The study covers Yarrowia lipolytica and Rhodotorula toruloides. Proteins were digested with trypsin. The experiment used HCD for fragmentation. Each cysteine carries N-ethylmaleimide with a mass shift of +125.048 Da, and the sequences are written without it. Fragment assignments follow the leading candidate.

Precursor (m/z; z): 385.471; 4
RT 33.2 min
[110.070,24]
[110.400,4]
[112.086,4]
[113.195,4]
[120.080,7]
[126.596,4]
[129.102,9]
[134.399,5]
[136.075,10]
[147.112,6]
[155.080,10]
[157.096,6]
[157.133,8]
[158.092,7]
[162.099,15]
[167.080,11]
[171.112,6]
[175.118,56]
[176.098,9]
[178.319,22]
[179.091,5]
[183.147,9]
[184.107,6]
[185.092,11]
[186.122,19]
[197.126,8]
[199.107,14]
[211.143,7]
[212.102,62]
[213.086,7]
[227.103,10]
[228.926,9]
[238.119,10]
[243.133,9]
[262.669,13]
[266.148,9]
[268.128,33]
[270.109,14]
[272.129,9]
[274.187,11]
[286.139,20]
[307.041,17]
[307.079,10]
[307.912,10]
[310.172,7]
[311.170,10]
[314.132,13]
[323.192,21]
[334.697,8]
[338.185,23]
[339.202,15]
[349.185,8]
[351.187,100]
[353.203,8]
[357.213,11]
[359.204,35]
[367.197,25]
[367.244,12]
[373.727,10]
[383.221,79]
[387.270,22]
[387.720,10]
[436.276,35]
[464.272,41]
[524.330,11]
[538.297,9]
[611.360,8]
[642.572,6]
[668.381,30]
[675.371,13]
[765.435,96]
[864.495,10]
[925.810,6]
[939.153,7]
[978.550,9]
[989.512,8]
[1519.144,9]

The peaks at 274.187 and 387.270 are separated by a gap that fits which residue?
The gap is 113.083, which matches leucine or isoleucine (L/I), residue mass 113.084.

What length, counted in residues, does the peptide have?
Residues: 14.

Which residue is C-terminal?
Arginine [R].

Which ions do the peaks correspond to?
175.12 is y1+, 274.19 is y2+, 387.27 is y3+, 524.33 is y4+, 262.67 is y4++, 611.36 is y5+, 668.38 is y6+, 334.70 is y6++, 765.44 is y7+, 383.22 is y7++, 864.50 is y8+, 978.55 is y9+, 538.30 is y10++, 359.20 is y10+++, 351.19 is b3+, 176.10 is b3++, 464.27 is b4+, 675.37 is b6+, 338.19 is b6++, 387.72 is b7++, 310.17 is b9+++, 158.09 is y1-NH3+, 323.19 is a3+, 436.28 is a4+, 155.08 is int. PG, 183.15 is int. LP-CO, 184.11 is int. PN-CO, 197.13 is int. VP, 211.14 is int. LP, 212.10 is int. PN, 311.17 is int. PNV, 110.07 is imm H, 112.09 is imm R-NH3

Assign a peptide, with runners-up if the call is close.
RGHLPNVPGSHLVR (very high)

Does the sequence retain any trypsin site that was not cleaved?
Uncut after R1; total 1.